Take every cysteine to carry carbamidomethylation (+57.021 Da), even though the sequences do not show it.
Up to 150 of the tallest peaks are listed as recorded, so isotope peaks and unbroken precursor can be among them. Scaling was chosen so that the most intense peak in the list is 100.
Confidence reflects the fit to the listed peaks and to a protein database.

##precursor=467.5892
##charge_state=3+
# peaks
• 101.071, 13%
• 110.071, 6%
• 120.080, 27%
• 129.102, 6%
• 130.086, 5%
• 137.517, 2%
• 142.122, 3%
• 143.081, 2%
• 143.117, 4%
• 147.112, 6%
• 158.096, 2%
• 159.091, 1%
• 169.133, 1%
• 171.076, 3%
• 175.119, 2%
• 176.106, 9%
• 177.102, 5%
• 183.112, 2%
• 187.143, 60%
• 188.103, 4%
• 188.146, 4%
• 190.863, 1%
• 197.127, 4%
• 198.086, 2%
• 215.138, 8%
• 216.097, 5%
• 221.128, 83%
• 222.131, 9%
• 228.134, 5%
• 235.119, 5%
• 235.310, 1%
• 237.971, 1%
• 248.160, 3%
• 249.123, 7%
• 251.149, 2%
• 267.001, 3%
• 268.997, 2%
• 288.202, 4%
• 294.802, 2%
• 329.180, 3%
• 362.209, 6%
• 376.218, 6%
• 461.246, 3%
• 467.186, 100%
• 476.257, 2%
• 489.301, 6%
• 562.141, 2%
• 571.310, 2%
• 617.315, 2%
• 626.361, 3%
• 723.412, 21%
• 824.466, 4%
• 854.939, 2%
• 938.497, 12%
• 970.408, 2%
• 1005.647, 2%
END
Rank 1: TFTINTPHIGATK (high)
Calculated monoisotopic mass: 1399.7460 Da; Error: -0.1 ppm; Share of listed intensity explained: 65%; Bonds covered: 9 of 12; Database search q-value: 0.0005; Observed mass: 1399.746 Da
Interpreted peaks: 221.128 a2; 187.143 int TI-CO; 120.080 imm(F); 723.412 y7; 938.497 y9; 222.131 a2 M+1; 215.138 int TI; 249.123 b2; 376.218 y4; 362.209 y7(2+); 489.301 y5; 129.102 y1-H2O; 110.071 imm(H); 147.112 y1; 235.119 int PH; 216.097 int NT; 130.086 y1-NH3; 228.134 int IN; 188.146 int TI-CO M+1; 188.103 int NT-CO; 197.127 int TI-H2O; 824.466 y8; 461.246 y9-NH3(2+); 626.361 y6; 329.180 int TIN; 248.160 y2; 251.149 int HI; 198.086 int NT-H2O; 476.257 int PHIGA

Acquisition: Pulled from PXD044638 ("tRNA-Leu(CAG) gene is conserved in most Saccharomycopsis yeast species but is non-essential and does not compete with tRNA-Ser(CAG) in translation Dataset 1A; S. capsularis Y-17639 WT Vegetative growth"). Organism: Saccharomycopsis capsularis. The study tests whether the conserved tRNA-Leu(CAG) gene in Saccharomycopsis yeasts leads to leucine translation of CUG codons, which are normally read as serine. This dataset holds proteomics of wild-type S. capsularis grown vegetatively on YPD agar, measured as whole cell lysates or pseudo-fractions. Conditions of this sample: strain: NRRL Y-17639; genotype: wild type; material: cells; medium: YPD agar; time: vegetative growth, 3 days. Digestion enzyme: trypsin. The spectra were recorded on Q Exactive. Fragment peaks have been charge-reduced to 1+ wherever their charge could be determined.